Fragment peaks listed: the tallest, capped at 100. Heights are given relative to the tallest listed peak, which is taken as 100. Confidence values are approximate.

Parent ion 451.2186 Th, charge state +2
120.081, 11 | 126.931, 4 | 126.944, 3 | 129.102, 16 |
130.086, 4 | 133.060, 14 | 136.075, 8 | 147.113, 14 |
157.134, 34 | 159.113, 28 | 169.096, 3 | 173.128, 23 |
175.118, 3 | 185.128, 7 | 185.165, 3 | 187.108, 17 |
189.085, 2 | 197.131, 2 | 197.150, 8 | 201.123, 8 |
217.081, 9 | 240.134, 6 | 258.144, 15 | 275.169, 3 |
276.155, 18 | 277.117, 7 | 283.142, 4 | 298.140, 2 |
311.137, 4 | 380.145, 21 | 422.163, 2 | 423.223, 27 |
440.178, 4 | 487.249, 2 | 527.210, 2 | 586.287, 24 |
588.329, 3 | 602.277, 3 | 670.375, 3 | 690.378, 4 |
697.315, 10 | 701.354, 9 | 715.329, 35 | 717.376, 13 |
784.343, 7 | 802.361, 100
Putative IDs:
1. VSEYFEK | high, 99%
Chemical formula: C42H60N8O14
Calculated mass: 900.4229 Da
Mass error: -0.3 ppm
Matched intensity: 71%
Organism: Stylophora pistillata
Neutral mass: 900.423 Da
Annotated peaks: 120.081: immonium F, 129.102: y1-H2O, 130.086: y1-NH3, 136.075: immonium Y, 147.113: y1, 159.113: a2, 169.096: b2-H2O, 187.108: b2, 189.085: internal SE-CO, 217.081: internal SE, 258.144: y2-H2O, 276.155: y2, 277.117: internal FE, 283.142: internal YF-CO, 298.140: b3-H2O, 311.137: internal YF, 380.145: internal SEY, 423.223: y3, 440.178: internal EYF, 527.210: internal SEYF, 586.287: y4, 697.315: y5-H2O, 715.329: y5, 784.343: y6-H2O, 802.361: y6

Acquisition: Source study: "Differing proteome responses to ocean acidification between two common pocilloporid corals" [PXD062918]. Origin (species): Stylophora pistillata. Sample details: material: whole body tissue; treatment: seawater pCO2 ~940 ppm; time: 62 days; medium: seawater at 28 C; method: Q Exactive HF, label-free. Digestion enzyme: trypsin. The peptide ions were fragmented by HCD.